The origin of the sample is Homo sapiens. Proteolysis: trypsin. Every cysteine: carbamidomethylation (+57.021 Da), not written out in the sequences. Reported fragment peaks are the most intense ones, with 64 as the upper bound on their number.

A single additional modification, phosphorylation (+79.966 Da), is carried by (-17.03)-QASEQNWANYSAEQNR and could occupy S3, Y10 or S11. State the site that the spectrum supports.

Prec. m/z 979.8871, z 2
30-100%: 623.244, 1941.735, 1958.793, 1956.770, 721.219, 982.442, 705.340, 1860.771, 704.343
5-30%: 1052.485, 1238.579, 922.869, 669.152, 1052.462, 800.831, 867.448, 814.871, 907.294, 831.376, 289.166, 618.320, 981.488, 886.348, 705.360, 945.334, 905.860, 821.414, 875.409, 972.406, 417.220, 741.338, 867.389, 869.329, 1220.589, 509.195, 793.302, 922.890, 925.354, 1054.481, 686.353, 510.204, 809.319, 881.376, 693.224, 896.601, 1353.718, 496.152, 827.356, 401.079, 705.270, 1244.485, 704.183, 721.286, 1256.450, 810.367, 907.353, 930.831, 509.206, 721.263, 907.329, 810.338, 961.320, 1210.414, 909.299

The site is S3: (-17.03)-QAS(+79.97)EQNWANYSAEQNR. Supporting ion data: b6 at 721.219, y9 at 1052.485 and y10 at 1238.579. Fit: S3, not Y10. ion(s): y6 at 704.343, b6 at 721.219 and y9 at 1052.485 | fits: S3 | does not fit: S11.

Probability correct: 0.99
Fragment annotation: y2 289.166, y3 417.220, b5-H3PO4 509.195, b6-H3PO4 623.244, a6 693.224, b6-NH3 704.183, y6 704.343, b6 721.219, b7-H3PO4 809.319, y7 867.389, b7 907.294, b8-NH3 961.320, y9 1052.485, y10 1238.579, b11-H3PO4 1244.485